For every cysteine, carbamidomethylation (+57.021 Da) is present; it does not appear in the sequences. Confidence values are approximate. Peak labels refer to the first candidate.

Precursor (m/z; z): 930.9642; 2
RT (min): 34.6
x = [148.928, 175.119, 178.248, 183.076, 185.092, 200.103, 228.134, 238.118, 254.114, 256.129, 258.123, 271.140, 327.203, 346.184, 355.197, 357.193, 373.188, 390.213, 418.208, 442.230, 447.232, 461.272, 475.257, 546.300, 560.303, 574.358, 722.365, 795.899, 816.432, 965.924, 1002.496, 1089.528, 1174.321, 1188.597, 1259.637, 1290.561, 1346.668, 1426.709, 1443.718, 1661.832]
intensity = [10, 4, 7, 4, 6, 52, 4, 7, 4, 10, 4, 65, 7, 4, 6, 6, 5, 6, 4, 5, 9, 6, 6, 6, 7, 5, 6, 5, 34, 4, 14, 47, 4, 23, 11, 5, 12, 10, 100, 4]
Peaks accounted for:
y1 +R	175.12
y3 +GN	346.18
y4 +T	447.23
y5 +V	546.30
y8 +GNV	816.43
y10 +AN(+0.98)	1002.50
y11 +S	1089.53
y12 +V	1188.60
y13 +A	1259.64
y14 +S	1346.67
y15 +P	1443.72
y15^2	722.37
y16^2 +F	795.90
y17 +A	1661.83
b2 +AQ	200.10
b3 +A	271.14
b4 +F	418.21
b2-17	183.08
b3-17	254.11
a4	390.21
int PS	185.09
int PSA-18	238.12
int PSA	256.13
int PSAV	355.20
int PSAVS	442.23
First choice: AQAFPSAVSAN(+0.98)GNVVTGNR - 98%
PTMs: deamidation on N11; Monoisotopic mass: 1859.9126 Da; Mass error: +0.7 ppm; Intensity explained: 83%; Bond coverage: 13 of 18; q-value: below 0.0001; Measured neutral mass: 1859.914 Da; Order not shown by the fragments: A1-Q2, A10-N11, G12-V14, G17-N18

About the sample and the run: Source organism: Prevotella intermedia ATCC 25611 = DSM 20706. Recorded for this sample: strain: ATCC 25611. Proteins were proteolysed with trypsin. Instrument = Orbitrap Fusion Lumos.